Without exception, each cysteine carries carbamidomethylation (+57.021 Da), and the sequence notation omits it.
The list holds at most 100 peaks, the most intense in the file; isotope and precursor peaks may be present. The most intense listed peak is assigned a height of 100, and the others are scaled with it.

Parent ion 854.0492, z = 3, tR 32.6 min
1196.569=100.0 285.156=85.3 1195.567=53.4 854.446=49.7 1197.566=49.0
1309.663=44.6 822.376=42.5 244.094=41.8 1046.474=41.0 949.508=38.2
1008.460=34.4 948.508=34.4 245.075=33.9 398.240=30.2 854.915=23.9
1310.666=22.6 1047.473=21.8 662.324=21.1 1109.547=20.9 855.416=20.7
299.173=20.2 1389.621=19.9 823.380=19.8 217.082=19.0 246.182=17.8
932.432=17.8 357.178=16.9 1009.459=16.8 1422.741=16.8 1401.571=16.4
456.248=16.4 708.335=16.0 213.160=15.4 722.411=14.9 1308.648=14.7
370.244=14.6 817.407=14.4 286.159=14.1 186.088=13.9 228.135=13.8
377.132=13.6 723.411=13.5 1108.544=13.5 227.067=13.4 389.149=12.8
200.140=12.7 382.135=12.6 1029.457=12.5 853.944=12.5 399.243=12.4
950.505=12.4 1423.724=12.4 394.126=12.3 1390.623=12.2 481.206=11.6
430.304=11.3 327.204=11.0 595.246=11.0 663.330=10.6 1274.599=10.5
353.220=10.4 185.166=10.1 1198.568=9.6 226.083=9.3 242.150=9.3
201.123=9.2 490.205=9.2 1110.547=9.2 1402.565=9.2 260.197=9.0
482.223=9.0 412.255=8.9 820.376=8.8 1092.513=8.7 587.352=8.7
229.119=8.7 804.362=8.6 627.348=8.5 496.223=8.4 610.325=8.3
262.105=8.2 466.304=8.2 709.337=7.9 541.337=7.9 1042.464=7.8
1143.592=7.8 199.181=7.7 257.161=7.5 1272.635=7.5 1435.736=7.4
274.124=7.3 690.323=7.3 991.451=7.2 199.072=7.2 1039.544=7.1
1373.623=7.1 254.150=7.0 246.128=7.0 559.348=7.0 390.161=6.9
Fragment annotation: 246.182: y2 +VK | 587.352: y5 +NNI | 817.407: y7 +DD | 932.432: y8 +D | 1046.474: y9 +N | 1274.599: y11 +DL | 1389.621: y12 +D | 245.075: b2 +ED | 382.135: b3 +H | 481.206: b4 +V | 595.246: b5 +N | 708.335: b6 +L | 822.376: b7 +N | 1008.460: b8 +W | 1401.571: b11 +YDD | 1029.457: y9-NH3 | 227.067: b2-H2O | 690.323: b6-H2O | 804.362: b7-H2O | 496.223: b8-NH3(2+) | 217.082: a2 | 327.204: internal VNL | 394.126: internal YDD | 709.337: b6 isotope | 823.380: b7 isotope | 1009.459: b8 isotope | 1047.473: y9 isotope | 1390.623: y12 isotope | 1402.565: b11 isotope
Best candidate: EDHVNLNWYDDLNDDDNNIVK
Certainty: 0.99
Competing matches: none
Mods: none
Mass error: +4.2 ppm
Measured neutral mass: 2559.126 Da
Stretches of unproven order: E1-D2, N17-I19, V20-K21
Likely also present: VGQLISCPEYEGLIK (2+, m/z 853.45): 260.197: y2 | 285.156: b3 | 398.240: b4 | 430.304: y4 | 559.348: y5 | 722.411: y6 | 948.508: y8 | 1108.544: y9 | 1195.567: y10 | 1308.648: y11

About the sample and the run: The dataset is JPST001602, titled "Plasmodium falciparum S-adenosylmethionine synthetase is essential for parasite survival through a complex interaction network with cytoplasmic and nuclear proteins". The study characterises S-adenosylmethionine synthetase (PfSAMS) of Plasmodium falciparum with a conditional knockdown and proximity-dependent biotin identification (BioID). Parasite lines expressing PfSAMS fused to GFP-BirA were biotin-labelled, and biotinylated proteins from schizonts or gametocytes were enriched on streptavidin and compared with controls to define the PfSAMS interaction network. Proteolysis: trypsin. Fragmentation type: HCD.